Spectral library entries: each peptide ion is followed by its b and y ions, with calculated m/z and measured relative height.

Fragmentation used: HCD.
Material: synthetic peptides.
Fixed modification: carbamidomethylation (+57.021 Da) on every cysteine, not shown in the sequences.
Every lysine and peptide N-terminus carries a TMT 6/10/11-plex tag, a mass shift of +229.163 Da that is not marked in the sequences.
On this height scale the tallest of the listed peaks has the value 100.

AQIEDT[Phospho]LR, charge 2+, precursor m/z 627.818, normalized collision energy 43
175.119	100	y1
288.203	51	y2
301.207	42	b1
429.266	86	b2
542.350	38	b3
671.393	30	b4
786.419	31	b5

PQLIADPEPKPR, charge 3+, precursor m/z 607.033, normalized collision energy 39
175.119	7	y1
272.172	4	y2
363.745	45	y4++
428.266	2	y5++
455.282	8	b2
476.793	100	y6++
568.366	14	b3
569.825	1	y8++
629.430	1	y3
681.450	8	b4
726.482	19	y4
752.487	5	b5
855.525	1	y5
867.514	35	b6
952.578	6	y6
1093.609	2	b8

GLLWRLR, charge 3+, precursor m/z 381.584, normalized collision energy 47
175.119	57	y1
222.656	1	y3++
287.192	100	b1
288.203	26	y2
315.695	2	y4++
372.237	3	y5++
400.276	50	b2
428.274	5	b5++
428.779	1	y6++
444.304	1	y3
513.360	9	b3
630.383	1	y4

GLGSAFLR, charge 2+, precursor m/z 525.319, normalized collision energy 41
175.119	86	y1
287.192	16	b1
288.203	8	y2
400.276	10	b2
435.271	5	y3
457.297	10	b3
506.309	4	y4
544.329	49	b4
593.341	3	y5
615.366	100	b5
650.362	13	y6
762.435	54	b6
763.446	20	y7

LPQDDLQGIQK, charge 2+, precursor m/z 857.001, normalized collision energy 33
343.254	100	b1
376.276	22	y1
440.307	2	b2
504.334	26	y2
568.366	3	b3
617.418	5	y3
674.440	24	y4
683.393	17	b4
685.878	17	y10++
798.419	17	b5
802.498	10	y5
911.504	4	b6
915.582	16	y6
1030.609	10	y7
1039.562	4	b7
1096.584	3	b8
1145.636	4	y8
1209.668	3	b9
1273.695	1	y9
1337.726	2	b10
1370.748	22	y10

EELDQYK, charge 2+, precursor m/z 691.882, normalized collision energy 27
359.213	30	b1
376.276	39	y1
488.255	46	b2
539.339	26	y2
601.339	18	b3
667.398	64	y3
716.366	100	b4
782.425	23	y4
844.425	31	b5
895.509	18	y5
1007.488	17	b6
1024.551	19	y6

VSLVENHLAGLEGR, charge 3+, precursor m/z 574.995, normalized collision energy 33
175.119	3	y1
232.140	19	y2
329.239	3	b1
361.183	3	y3
416.271	3	b2
426.738	14	y8++
474.267	3	y4
483.759	9	y9++
504.787	74	b7++
529.355	12	b3
531.289	30	y5
561.329	26	b8++
596.848	13	b9++
602.326	100	y6
625.359	6	b10++
628.423	15	b4
681.901	2	b11++
697.873	1	y13++
715.410	40	y7
746.422	5	b12++
757.466	20	b5
852.469	4	y8
871.509	40	b6
966.512	2	y9
1008.568	1	b7
1095.554	1	y10

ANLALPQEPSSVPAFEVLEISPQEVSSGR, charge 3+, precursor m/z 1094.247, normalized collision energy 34
175.119	1	y1
232.140	2	y2
319.172	2	y3
406.204	8	y4
415.250	2	b2
505.273	5	y5
528.334	6	b3
599.371	30	b4
634.315	1	y6
651.338	1	y12++
712.456	100	b5
859.427	35	y8
937.567	8	b7
946.459	56	y9
1059.543	19	y10
1066.609	30	b8
1188.585	17	y11
1250.694	2	b10
1301.670	13	y12
1337.726	5	b11
1400.738	6	y13
1436.795	24	b12
1529.781	2	y14
1844.939	8	y17

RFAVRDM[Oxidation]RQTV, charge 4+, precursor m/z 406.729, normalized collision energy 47
118.086	30	y1
193.639	65	b1++
219.134	10	y2
267.173	22	b2++
287.187	52	b5+++
302.692	49	b3++
325.529	100	b6+++
352.226	32	b4++
386.271	11	b1
430.277	14	b5++
487.790	14	b6++
503.294	20	y4
561.308	9	b7++
604.377	9	b3
639.359	6	b8++
703.445	9	b4

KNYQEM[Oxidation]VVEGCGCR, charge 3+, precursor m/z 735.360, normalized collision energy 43
175.119	30	y1
294.218	8	b1++
335.150	3	y2
351.239	29	b2++
392.171	11	y3
432.771	29	b3++
496.800	60	b4++
552.202	6	y4
561.321	100	b5++
587.428	10	b1
609.223	59	y5
634.839	17	b6++
684.373	4	b7++
701.471	11	b2
738.266	30	y6
837.334	33	y7
864.534	5	b3
936.403	20	y8
1121.635	6	b5

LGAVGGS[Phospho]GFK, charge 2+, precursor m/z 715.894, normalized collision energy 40
343.254	77	b1
376.276	96	y1
400.276	56	b2
471.313	100	b3
523.344	13	y2
570.381	47	b4
580.366	30	y3
627.403	25	b5
684.424	15	b6

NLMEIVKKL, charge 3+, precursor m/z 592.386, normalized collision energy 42
132.102	12	y1
344.213	100	b1
423.812	14	y3++
457.297	76	b2
473.347	21	y4++
489.360	45	y2
529.889	36	y5++
588.338	48	b3
594.410	29	y6++
643.899	17	b7++
659.930	69	y7++
716.472	36	y8++
717.380	93	b4
830.464	57	b5
846.618	21	y3
929.533	45	b6
945.686	31	y4
1187.813	14	y6

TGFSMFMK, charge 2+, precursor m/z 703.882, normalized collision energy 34
331.218	67	b1
376.276	100	y1
388.239	38	b2
507.316	89	y2
535.308	49	b3
622.340	48	b4
654.385	49	y3
753.380	47	b5
785.425	31	y4
872.457	57	y5
900.449	41	b6
1019.526	11	y6
1031.489	22	b7
1076.547	39	y7

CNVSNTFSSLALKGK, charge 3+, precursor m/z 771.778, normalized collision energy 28
376.276	65	y1
390.201	34	b1
395.781	26	y3++
433.297	100	y2
452.323	46	y4++
487.842	53	y5++
504.244	21	b2
544.384	27	y6++
587.900	28	y7++
603.312	39	b3
631.416	21	y8++
690.344	22	b4
704.950	42	y9++
755.474	22	y10++
790.555	26	y3
804.387	12	b5
812.495	17	y11++
856.011	34	y12++
903.639	30	y4
905.546	40	y13++
941.019	62	b13++
962.567	20	y14++
969.530	18	b14++
974.676	32	y5
1087.760	10	y6